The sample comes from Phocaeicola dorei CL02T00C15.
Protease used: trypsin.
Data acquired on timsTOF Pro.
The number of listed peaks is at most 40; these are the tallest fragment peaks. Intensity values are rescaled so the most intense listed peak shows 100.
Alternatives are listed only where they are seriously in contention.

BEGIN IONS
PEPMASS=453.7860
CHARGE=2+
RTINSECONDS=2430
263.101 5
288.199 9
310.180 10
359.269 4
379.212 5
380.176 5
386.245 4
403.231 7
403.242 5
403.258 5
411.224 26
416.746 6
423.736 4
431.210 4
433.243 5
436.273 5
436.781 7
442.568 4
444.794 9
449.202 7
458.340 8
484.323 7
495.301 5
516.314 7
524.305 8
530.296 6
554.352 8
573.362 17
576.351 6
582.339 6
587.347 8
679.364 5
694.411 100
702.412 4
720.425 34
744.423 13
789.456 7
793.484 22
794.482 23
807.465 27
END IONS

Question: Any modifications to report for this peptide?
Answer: None.

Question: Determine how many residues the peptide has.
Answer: A total of 8 residues.

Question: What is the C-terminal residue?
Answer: Lysine, written K.

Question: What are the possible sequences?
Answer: LVGLITYK (near certain, 99%)

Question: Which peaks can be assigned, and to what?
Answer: y2 = 310.180, y3 = 411.224, y4 = 524.305, y6 = 694.411, y7 = 793.484, y7 isotope = 794.482

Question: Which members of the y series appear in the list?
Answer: y2, y3, y4, y6 and y7.

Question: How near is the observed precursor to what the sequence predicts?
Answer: Theoretical m/z 453.7866; mass error -1.3 ppm.

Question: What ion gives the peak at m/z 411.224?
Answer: m/z 411.224, ion y3, the last 3 residues (TYK), charge 1+.